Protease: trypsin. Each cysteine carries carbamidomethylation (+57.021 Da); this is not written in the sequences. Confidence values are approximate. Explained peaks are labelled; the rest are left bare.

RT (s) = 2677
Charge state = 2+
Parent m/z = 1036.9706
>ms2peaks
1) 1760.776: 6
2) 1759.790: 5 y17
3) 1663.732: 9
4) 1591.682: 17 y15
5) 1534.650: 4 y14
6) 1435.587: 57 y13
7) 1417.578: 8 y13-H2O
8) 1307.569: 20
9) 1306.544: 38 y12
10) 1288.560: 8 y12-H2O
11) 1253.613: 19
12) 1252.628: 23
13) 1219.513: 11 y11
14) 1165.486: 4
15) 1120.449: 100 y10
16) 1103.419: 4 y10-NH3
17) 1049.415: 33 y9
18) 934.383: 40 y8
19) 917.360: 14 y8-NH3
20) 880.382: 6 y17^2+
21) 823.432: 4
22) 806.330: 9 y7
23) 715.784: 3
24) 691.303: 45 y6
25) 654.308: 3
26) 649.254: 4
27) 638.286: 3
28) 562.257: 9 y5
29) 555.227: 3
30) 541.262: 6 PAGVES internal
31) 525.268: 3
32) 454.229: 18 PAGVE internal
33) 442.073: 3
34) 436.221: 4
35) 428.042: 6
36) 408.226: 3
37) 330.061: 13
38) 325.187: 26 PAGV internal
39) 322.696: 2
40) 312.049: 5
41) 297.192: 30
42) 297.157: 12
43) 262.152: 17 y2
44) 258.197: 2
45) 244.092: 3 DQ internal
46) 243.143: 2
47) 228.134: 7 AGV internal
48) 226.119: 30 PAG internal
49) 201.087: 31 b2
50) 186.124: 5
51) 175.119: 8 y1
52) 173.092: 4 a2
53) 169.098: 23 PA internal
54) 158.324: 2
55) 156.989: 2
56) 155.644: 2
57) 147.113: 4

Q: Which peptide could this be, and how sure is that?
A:
1) AELPAGVESVADQDENGESR (confidence 99%)

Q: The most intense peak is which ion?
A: m/z 1120.449 is identified as y10, representing the last 10 residues (ADQDENGESR), charge 1+.

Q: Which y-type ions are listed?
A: y1, y2, y5, y6, y7, y8, y9, y10, y11, y12, y13, y14, y15 and y17.

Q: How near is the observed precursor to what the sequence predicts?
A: By calculation the m/z is 1036.9720, which means an error of -1.3 ppm.